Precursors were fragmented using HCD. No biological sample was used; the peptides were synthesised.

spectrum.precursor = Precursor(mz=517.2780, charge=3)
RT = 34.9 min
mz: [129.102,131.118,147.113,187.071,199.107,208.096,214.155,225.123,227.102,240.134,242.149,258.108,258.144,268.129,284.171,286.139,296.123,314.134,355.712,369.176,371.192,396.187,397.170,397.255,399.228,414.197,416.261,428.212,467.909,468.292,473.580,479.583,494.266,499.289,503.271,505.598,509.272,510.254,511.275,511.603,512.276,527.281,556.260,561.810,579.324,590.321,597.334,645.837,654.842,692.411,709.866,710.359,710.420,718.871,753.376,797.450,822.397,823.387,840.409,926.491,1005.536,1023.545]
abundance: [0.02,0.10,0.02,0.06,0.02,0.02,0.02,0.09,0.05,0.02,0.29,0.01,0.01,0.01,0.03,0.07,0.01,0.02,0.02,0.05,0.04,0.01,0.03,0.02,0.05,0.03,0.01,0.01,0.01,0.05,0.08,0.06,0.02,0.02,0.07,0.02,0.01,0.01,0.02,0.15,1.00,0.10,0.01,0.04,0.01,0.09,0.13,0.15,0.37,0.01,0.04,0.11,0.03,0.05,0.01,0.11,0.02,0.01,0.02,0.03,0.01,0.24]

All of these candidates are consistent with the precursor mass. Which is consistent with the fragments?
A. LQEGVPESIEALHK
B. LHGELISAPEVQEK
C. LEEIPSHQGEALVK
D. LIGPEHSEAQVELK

A (LQEGVPESIEALHK).

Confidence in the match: 99%
Peak identities: 129.102: y1-H2O, 147.113: y1, 187.071: int. EG, 199.107: int. PE-CO, 214.155: a2, 225.123: b2-NH3, 227.102: int. PE, 242.149: b2, 258.108: int. QE, 268.129: int. EGV-H2O, 284.171: y2, 286.139: int. EGV, 296.123: int. PES-H2O, 314.134: int. PES, 355.712: y6++, 371.192: b3, 397.255: y3, 399.228: y7++, 414.197: int. QEGV, 428.212: b4, 468.292: y4, 479.583: y13+++, 499.289: a5, 503.271: y9-H2O++, 509.272: b5-H2O, 510.254: b5-NH3, 511.275: precursor-H2O+++, 511.603: precursor-NH3+++, 512.276: y9++, 527.281: b5, 556.260: int. PESIE, 561.810: y10++, 579.324: y5-H2O, 590.321: y11++, 597.334: y5, 645.837: y12-H2O++, 654.842: y12++, 692.411: y6-H2O, 709.866: y13-H2O++, 710.359: y13-NH3++, 710.420: y6, 718.871: y13++, 753.376: b7, 797.450: y7, 822.397: b8-H2O, 823.387: b8-NH3, 840.409: b8, 926.491: y8, 1005.536: y9-H2O, 1023.545: y9